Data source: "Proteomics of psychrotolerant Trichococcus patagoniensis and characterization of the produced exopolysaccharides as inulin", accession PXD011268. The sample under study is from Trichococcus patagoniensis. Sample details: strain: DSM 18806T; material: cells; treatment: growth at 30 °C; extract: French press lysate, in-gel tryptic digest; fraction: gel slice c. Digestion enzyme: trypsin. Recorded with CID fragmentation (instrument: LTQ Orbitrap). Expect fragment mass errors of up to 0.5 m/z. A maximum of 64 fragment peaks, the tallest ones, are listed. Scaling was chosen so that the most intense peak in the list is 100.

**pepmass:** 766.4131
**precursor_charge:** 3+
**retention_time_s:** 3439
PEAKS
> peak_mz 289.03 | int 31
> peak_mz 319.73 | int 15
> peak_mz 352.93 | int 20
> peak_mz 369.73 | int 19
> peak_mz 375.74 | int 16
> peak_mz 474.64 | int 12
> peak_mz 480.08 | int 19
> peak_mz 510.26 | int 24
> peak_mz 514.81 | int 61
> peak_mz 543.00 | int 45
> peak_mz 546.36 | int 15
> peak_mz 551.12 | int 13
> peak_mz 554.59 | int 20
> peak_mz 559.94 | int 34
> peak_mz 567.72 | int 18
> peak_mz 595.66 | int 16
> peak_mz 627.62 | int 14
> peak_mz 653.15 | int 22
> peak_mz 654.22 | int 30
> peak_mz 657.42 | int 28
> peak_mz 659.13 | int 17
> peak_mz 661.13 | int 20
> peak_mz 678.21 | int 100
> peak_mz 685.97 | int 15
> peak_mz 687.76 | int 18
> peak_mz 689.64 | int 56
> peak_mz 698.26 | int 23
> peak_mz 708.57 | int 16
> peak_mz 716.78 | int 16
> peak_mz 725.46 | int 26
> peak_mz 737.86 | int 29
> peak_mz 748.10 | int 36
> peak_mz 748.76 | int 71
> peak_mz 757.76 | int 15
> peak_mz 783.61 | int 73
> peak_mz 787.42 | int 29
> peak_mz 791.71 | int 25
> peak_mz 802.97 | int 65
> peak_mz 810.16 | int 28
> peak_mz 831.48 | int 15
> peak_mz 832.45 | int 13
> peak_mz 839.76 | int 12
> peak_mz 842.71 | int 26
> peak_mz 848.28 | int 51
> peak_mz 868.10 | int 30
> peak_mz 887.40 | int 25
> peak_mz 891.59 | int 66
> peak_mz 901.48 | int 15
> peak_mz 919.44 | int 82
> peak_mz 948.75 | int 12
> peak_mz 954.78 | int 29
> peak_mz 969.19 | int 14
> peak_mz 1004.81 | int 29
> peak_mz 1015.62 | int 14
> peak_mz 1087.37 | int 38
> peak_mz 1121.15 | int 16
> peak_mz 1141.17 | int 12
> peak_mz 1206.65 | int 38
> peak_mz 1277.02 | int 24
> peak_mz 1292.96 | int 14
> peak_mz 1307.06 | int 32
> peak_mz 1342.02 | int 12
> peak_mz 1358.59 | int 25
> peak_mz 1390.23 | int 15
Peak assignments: {"289.03": "y3 +AAK", "678.21": "y6 +YLL", "848.28": "y8 +GL", "919.44": "y9 +A", "559.94": "y11(2+) +EA", "698.26": "y13(2+) +EM(+15.99)", "748.10": "y14(2+) +V", "783.61": "y15(2+) +A", "839.76": "y16(2+) +L", "654.22": "b12(2+)", "689.64": "b13(2+) +A", "725.46": "b14(2+) +A", "810.16": "b16(2+) +GL", "891.59": "b17(2+) +Y", "948.75": "b18(2+) +L", "1004.81": "b19(2+) +L", "661.13": "y6-17", "901.48": "y9-18"}
Proposed sequence: LADYGVLAVEM(+15.99)EAAGLYLLAAK [probable, 90%]
PTMs: oxidation on M11
Precursor mass error: +6.5 ppm
Share of listed intensity explained: 40%
Backbone bonds with an ion: 12 of 21
Organism: Trichococcus patagoniensis